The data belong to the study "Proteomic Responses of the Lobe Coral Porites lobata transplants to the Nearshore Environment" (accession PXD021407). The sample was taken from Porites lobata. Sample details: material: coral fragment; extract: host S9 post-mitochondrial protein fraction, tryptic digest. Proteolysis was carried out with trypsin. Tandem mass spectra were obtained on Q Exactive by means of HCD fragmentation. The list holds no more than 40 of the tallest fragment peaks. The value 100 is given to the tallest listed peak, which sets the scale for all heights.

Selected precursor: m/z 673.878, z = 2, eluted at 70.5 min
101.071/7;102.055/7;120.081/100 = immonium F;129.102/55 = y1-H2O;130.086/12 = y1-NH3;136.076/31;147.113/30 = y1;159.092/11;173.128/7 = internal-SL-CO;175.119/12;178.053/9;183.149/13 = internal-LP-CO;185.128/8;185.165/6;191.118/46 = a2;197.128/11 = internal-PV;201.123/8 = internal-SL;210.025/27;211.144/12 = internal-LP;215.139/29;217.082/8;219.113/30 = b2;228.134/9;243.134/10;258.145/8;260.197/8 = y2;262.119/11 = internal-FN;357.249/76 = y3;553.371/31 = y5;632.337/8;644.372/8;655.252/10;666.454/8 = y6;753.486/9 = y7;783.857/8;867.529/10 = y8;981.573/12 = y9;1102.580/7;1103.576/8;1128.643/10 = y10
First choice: AFFNNSLPVPLK (0.99)
PTMs: none; Calculated mass: 1345.7394 Da; Backbone bonds with an ion: 9 of 11; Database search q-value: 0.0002; Protein: Transglutaminase-like domain-containing protein (PLOB_00025069, A0ABN8MRX4); Position in protein: 695-706; Protein's organism: Porites lobata; Precursor neutral mass: 1345.741 Da